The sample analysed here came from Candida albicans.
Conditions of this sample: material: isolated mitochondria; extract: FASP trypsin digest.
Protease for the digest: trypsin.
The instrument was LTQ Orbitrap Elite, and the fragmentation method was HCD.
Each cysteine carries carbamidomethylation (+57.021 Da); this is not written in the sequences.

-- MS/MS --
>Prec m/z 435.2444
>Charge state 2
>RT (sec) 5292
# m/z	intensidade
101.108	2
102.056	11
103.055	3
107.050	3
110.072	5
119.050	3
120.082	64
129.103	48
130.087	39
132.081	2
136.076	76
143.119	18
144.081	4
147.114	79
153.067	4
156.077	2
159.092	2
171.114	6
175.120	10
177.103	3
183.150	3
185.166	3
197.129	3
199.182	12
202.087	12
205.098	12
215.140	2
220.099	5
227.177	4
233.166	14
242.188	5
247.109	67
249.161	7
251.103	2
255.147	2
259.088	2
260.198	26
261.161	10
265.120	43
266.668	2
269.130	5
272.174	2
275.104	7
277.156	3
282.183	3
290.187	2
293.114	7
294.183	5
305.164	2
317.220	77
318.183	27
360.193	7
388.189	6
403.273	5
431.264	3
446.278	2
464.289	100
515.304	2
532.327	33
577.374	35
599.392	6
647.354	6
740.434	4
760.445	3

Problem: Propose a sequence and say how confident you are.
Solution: EYIFGLK
Posterior probability: 99%

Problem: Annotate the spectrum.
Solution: y1 = 147.114 | y2 = 260.198 | y3 = 317.220 | y4 = 464.289 | y5 = 577.374 | y6 = 740.434 | b2 = 293.114 | y1-H2O = 129.103 | y1-NH3 = 130.087 | y2-H2O = 242.188 | y4-H2O = 446.278 | b2-H2O = 275.104 | b3-H2O = 388.189 | a1 = 102.056 | a2 = 265.120 | int GL-CO = 143.119 | int GL = 171.114 | int FG-CO = 177.103 | int FG = 205.098 | int IF-CO = 233.166 | int YI-CO = 249.161 | int IF = 261.161 | int YI = 277.156 | int IFG = 318.183 | int IFGL = 431.264 | K immonium = 101.108 | F immonium = 120.082 | Y immonium = 136.076

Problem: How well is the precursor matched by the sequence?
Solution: The deviation from the calculated m/z of 435.2420 is +5.5 ppm.

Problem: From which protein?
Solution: Mitochondrial thiamine pyrophosphate carrier 1 (YHM1, A0A1D8PPR4), residues 201 to 207.

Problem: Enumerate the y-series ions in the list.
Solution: y1, y2, y3, y4, y5 and y6.